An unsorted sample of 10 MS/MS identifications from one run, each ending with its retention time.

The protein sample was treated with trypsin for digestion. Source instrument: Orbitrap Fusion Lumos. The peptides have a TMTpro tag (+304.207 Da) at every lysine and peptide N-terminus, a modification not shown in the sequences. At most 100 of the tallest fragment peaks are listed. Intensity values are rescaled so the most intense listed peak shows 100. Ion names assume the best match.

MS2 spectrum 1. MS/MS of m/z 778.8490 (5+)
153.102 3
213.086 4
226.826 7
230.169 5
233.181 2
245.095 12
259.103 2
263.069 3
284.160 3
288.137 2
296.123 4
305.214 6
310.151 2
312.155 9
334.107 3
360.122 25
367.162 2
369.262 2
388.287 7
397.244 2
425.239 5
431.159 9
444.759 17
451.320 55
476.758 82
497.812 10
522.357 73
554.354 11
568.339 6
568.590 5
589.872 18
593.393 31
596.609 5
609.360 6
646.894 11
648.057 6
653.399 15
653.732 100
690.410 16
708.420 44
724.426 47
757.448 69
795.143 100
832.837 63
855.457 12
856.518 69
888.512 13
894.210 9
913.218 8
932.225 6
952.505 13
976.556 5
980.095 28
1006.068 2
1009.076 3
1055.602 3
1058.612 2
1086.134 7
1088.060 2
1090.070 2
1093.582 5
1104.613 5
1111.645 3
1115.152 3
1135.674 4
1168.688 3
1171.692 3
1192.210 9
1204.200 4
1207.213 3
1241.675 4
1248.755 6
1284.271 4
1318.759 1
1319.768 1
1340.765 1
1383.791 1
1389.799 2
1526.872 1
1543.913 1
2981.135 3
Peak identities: 451.320: y1, 522.357: y2, 593.393: y3, 708.420: y4, 855.457: y5, 952.505: y6, 476.758: y6^2+, 369.262: b1^2+, 497.812: b4^2+, 554.354: b5^2+, 589.872: b6^2+, 646.894: b7^2+, 690.410: b8^2+, 1526.872: b9, 980.095: b10^2+, 653.732: b10^3+, 1086.134: b12^2+, 724.426: b12^3+, 1135.674: b13^2+, 757.448: b13^3+, 1192.210: b14^2+, 795.143: b14^3+, 1248.755: b15^2+, 832.837: b15^3+, 1284.271: b16^2+, 856.518: b16^3+, 894.210: b17^3+, 913.218: b18^3+, 932.225: b19^3+, 888.512: y6-CH4SO, 444.759: y6-CH4SO^2+, 213.086: int(PD), 245.095: int(PM[Oxidation]), 259.103: int(GGGS), 263.069: int(M[Oxidation]D), 312.155: int(PDV), 334.107: int(M[Oxidation]DA), 360.122: int(PM[Oxidation]D), 425.239: int(PDVI), 431.159: int(PM[Oxidation]DA), 609.360: int(PDVIIA), 305.214: cleaved tag
Best hit: KGAELANSFKPDVIIALGGGSPM[Oxidation]DAAK, 99%
Eluted at 83.4 min

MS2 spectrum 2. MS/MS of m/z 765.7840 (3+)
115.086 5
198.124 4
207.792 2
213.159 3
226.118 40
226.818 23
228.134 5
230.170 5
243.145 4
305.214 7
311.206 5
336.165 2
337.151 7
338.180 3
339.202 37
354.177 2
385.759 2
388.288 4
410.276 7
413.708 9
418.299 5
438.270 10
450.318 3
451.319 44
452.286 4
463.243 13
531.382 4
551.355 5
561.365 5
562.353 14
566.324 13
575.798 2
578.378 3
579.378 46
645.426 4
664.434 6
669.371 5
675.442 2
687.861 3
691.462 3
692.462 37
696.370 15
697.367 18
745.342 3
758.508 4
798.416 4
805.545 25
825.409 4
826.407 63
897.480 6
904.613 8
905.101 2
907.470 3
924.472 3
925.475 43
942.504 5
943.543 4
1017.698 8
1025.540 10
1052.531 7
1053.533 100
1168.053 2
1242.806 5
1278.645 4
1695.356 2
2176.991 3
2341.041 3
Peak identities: 451.319: y1, 579.378: y2, 692.462: y3, 805.545: y4, 904.613: y5, 1017.698: y6, 1242.806: y8, 452.286: b1, 566.324: b2, 697.367: b3, 826.407: b4, 925.475: b5, 1053.533: b6, 1278.645: b8, 561.365: y2-H2O, 562.353: y2-NH3, 907.470: b5-H2O, 669.371: a3, 798.416: a4, 897.480: a5, 1025.540: a6, 198.124: int(QP-CO), 213.159: int(LV), 226.118: int(QP), 228.134: int(VQ), 339.202: int(PQL), 354.177: int(QPQ), 438.270: int(PQLV), 551.355: int(PQLVL), 664.434: int(PQLVLL), 305.214: cleaved tag
Best hit: FNMEVQPQLVLLQK, 99%
Eluted at 87.5 min

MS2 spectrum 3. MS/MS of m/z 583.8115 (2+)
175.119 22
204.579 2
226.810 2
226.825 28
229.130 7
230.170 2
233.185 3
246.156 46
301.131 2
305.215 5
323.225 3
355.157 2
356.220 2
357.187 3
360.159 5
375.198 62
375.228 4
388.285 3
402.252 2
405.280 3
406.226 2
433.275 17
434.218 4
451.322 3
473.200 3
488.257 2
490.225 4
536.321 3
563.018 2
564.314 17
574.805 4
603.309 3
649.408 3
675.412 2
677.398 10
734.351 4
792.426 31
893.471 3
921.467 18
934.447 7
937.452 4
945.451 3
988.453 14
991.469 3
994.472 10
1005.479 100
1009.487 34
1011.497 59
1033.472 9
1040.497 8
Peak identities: 175.119: y1, 246.156: y2, 375.198: y3, 490.225: y4, 603.309: y5, 734.351: y6, 433.275: b1, 564.314: b2, 677.398: b3, 792.426: b4, 921.467: b5, 229.130: y2-NH3, 357.187: y3-H2O, 473.200: y4-NH3, 405.280: a1, 536.321: a2, 649.408: a3, 893.471: a5, 574.805: precursor-H2O^2+, 360.159: int(MLD), 305.215: cleaved tag
Best hit: QMLDEAR, 99%
Eluted at 43.6 min

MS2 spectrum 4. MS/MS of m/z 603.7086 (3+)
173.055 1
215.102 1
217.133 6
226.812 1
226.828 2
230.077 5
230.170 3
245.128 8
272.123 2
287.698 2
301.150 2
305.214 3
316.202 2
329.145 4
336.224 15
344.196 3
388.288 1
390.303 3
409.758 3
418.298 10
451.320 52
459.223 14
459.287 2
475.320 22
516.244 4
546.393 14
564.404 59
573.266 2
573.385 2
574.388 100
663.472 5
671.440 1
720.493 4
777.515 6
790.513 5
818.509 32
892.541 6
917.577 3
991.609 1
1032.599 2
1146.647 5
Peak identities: 451.320: y1, 564.404: y2, 663.472: y3, 720.493: y4, 777.515: y5, 892.541: y6, 991.609: y7, 418.298: b1, 475.320: b2, 574.388: b3, 671.440: b4, 818.509: b5, 917.577: b6, 1032.599: b7, 1146.647: b9, 390.303: a1, 546.393: a3, 790.513: a5, 173.055: int(DG), 215.102: int(VD), 217.133: int(PF-CO), 230.077: int(DGG), 245.128: int(PF), 272.123: int(VDG), 329.145: int(VDGG), 344.196: int(VPF), 459.223: int(PFVD), 516.244: int(PFVDG), 573.266: int(PFVDGG), 305.214: cleaved tag
Best hit: IGVPFVDGGVIK, 99%
Eluted at 85.7 min

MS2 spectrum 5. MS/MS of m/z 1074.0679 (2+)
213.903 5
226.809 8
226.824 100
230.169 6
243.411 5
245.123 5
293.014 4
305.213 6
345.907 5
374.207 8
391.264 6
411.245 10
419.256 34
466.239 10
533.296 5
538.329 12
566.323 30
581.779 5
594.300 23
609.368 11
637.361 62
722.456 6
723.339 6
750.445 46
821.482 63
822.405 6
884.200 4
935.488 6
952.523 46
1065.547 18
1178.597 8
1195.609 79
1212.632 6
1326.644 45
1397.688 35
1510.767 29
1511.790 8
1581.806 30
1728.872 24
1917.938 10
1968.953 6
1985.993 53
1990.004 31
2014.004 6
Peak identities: 466.239: y4, 594.300: y5, 723.339: y6, 822.405: y7, 935.488: y8, 1195.609: y10, 1326.644: y11, 1397.688: y12, 1510.767: y13, 1581.806: y14, 1728.872: y15, 419.256: b1, 566.323: b2, 637.361: b3, 750.445: b4, 821.482: b5, 952.523: b6, 1212.632: b8, 245.123: y2-NH3, 391.264: a1, 538.329: a2, 609.368: a3, 1065.547: precursor-NH3^2+, 374.207: int(PYL), 305.213: cleaved tag
Best hit: NFALAMPYLVEQGFSR, 99%
Eluted at 90.6 min

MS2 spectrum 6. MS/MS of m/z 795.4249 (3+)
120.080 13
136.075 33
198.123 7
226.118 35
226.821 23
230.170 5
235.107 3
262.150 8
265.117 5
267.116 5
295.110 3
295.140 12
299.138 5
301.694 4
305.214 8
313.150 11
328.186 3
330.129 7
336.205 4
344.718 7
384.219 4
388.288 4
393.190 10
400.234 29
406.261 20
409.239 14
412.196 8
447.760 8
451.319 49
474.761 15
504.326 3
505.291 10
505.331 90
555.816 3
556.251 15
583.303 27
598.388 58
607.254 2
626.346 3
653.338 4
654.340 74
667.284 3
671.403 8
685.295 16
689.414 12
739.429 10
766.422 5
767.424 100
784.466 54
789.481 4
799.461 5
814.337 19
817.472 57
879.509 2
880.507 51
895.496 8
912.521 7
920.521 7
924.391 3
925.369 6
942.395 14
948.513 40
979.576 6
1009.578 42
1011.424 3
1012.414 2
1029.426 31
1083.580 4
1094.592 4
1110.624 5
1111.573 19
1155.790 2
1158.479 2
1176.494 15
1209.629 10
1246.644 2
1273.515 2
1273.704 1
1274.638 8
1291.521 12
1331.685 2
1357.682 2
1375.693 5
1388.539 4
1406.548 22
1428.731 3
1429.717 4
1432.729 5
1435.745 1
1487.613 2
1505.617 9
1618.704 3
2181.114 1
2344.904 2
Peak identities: 451.319: y1, 598.388: y2, 784.466: y3, 912.521: y4, 1009.578: y5, 505.291: y5^2+, 1110.624: y6, 555.816: y6^2+, 406.261: b1, 505.331: b2, 689.414: b4, 817.472: b5, 948.513: b6, 1111.573: b7, 1274.638: b8, 1375.693: b9, 384.219: y3-NH3^2+, 895.496: y4-NH3, 671.403: b4-H2O, 799.461: b5-H2O, 1357.682: b9-H2O, 789.481: a5, 920.521: a6, 1083.580: a7, 1246.644: a8, 198.123: int(PQ-CO), 226.118: int(PQ), 265.117: int(YT), 267.116: int(MY-CO), 295.110: int(MY), 295.140: int(PSQ-H2O), 313.150: int(PSQ), 412.196: int(PQW), 607.254: int(PSQMY), 120.080: Imm-F, 136.075: Imm-Y, 305.214: cleaved tag
Best hit: TVPSQMYYTPQWFK, 99%
Another precursor seems to contribute: YDAILVDDFSQEEYMSR (3+), giving 262.150: y2, 393.190: y3, 556.251: y4, 583.303: b2, 654.340: b3, 685.295: y5, 767.424: b4, 814.337: y6, 880.507: b5, 942.395: y7, 979.576: b6, 1029.426: y8, 1176.494: y9, 1209.629: b8, 1291.521: y10, 1406.548: y11, 1505.617: y12, 1618.704: y13
Eluted at 84.0 min

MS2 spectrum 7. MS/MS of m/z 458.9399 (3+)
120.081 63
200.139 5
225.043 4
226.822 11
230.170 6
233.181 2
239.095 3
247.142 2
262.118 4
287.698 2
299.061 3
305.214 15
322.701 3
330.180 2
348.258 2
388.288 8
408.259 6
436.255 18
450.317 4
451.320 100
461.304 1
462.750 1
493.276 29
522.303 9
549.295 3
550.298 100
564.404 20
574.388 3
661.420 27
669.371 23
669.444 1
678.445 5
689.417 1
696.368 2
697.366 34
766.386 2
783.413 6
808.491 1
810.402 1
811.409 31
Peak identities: 451.320: y1, 564.404: y2, 678.445: y3, 436.255: b1, 493.276: b2, 550.298: b3, 697.366: b4, 811.409: b5, 661.420: y3-NH3, 808.491: y4-NH3, 408.259: a1, 522.303: a3, 669.371: a4, 783.413: a5, 262.118: int(FN), 120.081: Imm-F, 305.214: cleaved tag
Best hit: MGGFNLK, 99%
Eluted at 69.0 min

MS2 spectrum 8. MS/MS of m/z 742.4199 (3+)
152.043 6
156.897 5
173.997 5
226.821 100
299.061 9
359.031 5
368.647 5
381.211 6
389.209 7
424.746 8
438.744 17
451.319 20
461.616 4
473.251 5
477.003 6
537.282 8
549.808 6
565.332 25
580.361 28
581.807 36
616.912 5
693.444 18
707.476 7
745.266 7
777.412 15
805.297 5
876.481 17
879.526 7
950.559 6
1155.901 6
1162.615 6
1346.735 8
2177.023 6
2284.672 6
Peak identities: 451.319: y1, 580.361: y2, 693.444: y3, 879.526: y4, 950.559: y5, 565.332: b2, 777.412: b4, 876.481: b5, 1162.615: b8, 1346.735: b10
Best hit: M[Oxidation]IPDVSQALAWLEK, 99%
Eluted at 92.7 min

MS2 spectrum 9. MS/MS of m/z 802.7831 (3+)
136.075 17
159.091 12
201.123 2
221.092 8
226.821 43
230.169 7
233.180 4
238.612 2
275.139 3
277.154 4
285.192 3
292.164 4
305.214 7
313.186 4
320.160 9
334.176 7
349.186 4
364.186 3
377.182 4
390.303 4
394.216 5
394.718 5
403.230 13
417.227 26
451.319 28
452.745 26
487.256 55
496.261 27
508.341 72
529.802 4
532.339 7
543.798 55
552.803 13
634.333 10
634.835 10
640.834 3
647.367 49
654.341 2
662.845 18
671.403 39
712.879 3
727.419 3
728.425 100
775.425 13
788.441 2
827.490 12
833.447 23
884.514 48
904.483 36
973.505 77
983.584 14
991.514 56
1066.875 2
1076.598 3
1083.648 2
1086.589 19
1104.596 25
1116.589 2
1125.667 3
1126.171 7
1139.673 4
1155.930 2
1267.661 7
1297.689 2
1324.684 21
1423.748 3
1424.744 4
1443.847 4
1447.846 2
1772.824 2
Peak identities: 451.319: y1, 508.341: y2, 671.403: y3, 728.425: y4, 827.490: y5, 884.514: y6, 983.584: y7, 1139.673: y9, 532.339: b2, 647.367: b3, 833.447: b4, 904.483: b5, 991.514: b6, 1104.596: b7, 1267.661: b8, 1324.684: b9, 1423.748: b10, 973.505: b6-H2O, 1086.589: b7-H2O, 390.303: a1, 1076.598: a7, 201.123: int(SI), 221.092: int(YG), 277.154: int(IY), 313.186: int(GVVG), 320.160: int(YGV), 334.176: int(IYG), 364.186: int(SIY), 377.182: int(GVGY), 136.075: Imm-Y, 159.091: Imm-W, 305.214: cleaved tag, 1424.744: b10 isotope
Best hit: INDWASIYGVVGVGYGK, 95%
Eluted at 88.2 min

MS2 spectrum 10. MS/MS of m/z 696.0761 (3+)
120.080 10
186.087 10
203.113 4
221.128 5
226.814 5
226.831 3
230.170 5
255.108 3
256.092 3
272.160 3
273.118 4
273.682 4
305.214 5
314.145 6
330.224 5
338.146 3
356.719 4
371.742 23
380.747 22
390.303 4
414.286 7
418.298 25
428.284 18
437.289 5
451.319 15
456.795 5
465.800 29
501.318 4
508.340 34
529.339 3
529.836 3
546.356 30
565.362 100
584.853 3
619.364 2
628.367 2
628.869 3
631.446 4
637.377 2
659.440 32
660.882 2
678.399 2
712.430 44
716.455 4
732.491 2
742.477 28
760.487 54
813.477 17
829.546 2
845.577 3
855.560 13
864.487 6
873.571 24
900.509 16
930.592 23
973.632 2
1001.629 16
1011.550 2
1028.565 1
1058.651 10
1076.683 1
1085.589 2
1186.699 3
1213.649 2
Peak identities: 451.319: y1, 508.340: y2, 565.362: y3, 712.430: y4, 356.719: y4^2+, 813.477: y5, 900.509: y6, 1028.565: y7, 1085.589: y8, 1213.649: y10, 418.298: b1, 546.356: b2, 659.440: b3, 760.487: b4, 873.571: b5, 930.592: b6, 1001.629: b7, 1058.651: b8, 1186.699: b9, 1011.550: y7-NH3, 742.477: b4-H2O, 855.560: b5-H2O, 390.303: a1, 631.446: a3, 732.491: a4, 845.577: a5, 973.632: a7, 186.087: int(GQ), 255.108: int(GQS-H2O), 272.160: int(TIG), 273.118: int(GQS), 314.145: int(GAGQ), 120.080: Imm-F, 305.214: cleaved tag
Best hit: IQLTIGAGQSTFGGK, 99%
Eluted at 76.8 min